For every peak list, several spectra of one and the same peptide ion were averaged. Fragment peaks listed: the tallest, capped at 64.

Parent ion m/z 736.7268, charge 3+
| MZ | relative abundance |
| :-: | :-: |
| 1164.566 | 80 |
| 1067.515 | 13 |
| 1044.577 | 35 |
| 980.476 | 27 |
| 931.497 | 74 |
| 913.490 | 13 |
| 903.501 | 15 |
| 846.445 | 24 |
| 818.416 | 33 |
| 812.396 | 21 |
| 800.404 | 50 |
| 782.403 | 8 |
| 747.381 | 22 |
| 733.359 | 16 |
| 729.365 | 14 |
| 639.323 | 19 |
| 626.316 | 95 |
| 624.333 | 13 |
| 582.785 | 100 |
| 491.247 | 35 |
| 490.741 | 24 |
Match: VVVTSSSSAIIPSPAWPAGEPR
ID confidence: 90%
Chemical formula: C99H158N26O31
Explained intensity: 87%
Bonds covered: 8 of 21
Order not fixed by the main ion series: V1-S8, P14-A15, P17-R22
Fragment annotation: 490.741: y9^2 | 582.785: y11^2 | 626.316: y6 | 639.323: y12^2 | 729.365: b8-H2O | 747.381: b8 | 800.404: b9-H2O | 812.396: y7 | 818.416: b9 | 903.501: a10 | 913.490: b10-H2O | 931.497: b10 | 980.476: y9 | 1044.577: b11 | 1067.515: y10 | 1164.566: y11

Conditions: The sample analysed here came from Zea mays. Dissociation method: CID.